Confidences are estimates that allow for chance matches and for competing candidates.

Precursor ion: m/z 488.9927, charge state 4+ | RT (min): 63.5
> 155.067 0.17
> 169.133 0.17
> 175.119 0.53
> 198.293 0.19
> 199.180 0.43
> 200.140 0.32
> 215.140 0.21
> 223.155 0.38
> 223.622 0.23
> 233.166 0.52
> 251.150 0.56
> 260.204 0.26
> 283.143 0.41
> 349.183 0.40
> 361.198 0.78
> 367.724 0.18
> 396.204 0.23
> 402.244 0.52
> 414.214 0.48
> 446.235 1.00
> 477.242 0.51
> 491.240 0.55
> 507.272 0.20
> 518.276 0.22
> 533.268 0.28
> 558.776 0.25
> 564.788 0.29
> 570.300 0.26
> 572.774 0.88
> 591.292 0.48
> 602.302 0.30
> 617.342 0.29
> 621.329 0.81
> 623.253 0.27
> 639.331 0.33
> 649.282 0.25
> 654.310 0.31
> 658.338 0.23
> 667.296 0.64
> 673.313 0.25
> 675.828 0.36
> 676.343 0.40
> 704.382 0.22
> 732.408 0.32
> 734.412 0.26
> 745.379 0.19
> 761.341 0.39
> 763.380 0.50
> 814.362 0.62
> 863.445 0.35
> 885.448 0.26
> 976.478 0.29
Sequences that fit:
1) IRLGDSDSHYYISPSSR, 90%
Modified residues: none | Elemental formula: C84H129N25O29 | Error: +1.5 ppm | Share of listed intensity explained: 22% | Bond coverage: 7 of 16 | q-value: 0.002 | Organism: Mus musculus | Residues the ladder does not order: I1-H9
Assignments: 175.119 y1, 349.183 y3, 446.235 y4, 223.622 y4++, 533.268 y5, 491.240 b9++, 572.774 b10++, 654.310 b11++, 396.204 y7-H2O++

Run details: Source species: Mus musculus. The enzyme used for digestion was trypsin. These are HCD spectra acquired on Orbitrap Exploris 480.